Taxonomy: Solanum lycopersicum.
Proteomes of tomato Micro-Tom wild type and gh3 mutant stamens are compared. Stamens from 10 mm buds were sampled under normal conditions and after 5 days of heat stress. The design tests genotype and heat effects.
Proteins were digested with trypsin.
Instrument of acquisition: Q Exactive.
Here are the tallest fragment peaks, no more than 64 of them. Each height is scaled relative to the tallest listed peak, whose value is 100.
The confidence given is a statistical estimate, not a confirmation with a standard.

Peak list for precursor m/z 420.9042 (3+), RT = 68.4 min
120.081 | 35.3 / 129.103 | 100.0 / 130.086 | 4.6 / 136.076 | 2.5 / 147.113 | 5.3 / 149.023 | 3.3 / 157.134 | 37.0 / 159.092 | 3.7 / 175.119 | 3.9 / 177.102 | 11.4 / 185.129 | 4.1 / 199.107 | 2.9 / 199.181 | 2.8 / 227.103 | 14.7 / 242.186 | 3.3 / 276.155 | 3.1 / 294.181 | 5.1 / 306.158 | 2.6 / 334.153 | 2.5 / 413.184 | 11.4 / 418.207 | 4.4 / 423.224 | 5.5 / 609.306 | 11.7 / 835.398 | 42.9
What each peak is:
120.08 Imm-F
129.10 y1-H2O
130.09 y1-NH3
147.11 y1
157.13 a2
159.09 Imm-W
185.13 b2
199.11 internal PE-CO
227.10 internal PE
242.19 internal LK
276.16 y2
306.16 internal WF-CO
334.15 internal WF
413.18 internal PEW
418.21 y6^2
423.22 y3
609.31 y4
835.40 y6
Assignment: ALLKPEWFEK
Probability: 0.99
Could also be: n/a
Modified residues: none | Elemental formula: C62H93N13O15 | Theoretical neutral mass: 1259.6914 Da | Intensity explained: 91% | Backbone bonds with an ion: 6 of 9 | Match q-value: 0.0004 | Species: Solanum lycopersicum | Order not shown by the fragments: A1-L2, L3-K4, P5-E6